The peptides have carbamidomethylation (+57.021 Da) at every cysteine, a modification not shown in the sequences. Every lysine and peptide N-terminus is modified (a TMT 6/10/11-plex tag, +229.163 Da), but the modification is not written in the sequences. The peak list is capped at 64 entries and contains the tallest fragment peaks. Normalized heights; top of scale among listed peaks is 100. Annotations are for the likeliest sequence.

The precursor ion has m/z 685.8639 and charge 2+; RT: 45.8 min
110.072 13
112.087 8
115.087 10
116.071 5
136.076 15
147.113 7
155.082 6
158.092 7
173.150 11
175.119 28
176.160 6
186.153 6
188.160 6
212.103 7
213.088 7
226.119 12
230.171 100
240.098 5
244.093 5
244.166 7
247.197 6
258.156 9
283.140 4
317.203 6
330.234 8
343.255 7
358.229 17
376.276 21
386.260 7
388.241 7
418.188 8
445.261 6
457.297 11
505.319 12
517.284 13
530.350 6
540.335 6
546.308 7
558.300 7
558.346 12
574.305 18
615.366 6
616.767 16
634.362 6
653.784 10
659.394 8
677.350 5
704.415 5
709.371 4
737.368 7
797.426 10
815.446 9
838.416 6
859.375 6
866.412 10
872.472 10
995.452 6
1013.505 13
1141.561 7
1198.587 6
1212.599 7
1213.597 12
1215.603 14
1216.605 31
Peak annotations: y1 +K 376.276 | y2 +E 505.319 | y3 +E 634.362 | y4 +Y 797.426 | y6 +SE 1013.505 | b1 +Q 358.229 | b2 +S 445.261 | b3 +E 574.305 | b4 +Y 737.368 | b5 +E 866.412 | b6 +E 995.452 | a1 330.234 | a3 546.308 | a4 709.371 | a5 838.416 | parent-17^2 677.350 | imm Y 136.076 | tag ion 230.171
Rank 1: QSEYEEK
Conf.: firm
Formula: C54[13C]8H97N11[15N]2O21 | Precursor mass error: +0.1 ppm | Explained intensity: 40% | Neutral mass: 1369.713 Da | Residues whose order the peaks leave open: none

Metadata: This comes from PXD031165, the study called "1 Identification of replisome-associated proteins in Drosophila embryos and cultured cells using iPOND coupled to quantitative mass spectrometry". The sample was prepared from Drosophila melanogaster. Sample details: extract: iPOND streptavidin pull-down of EdU-labelled nascent chromatin; multiplexed conditions: EdU pulse and thymidine chase replicates. The digest was prepared with trypsin. The technique used to fragment the peptides was HCD.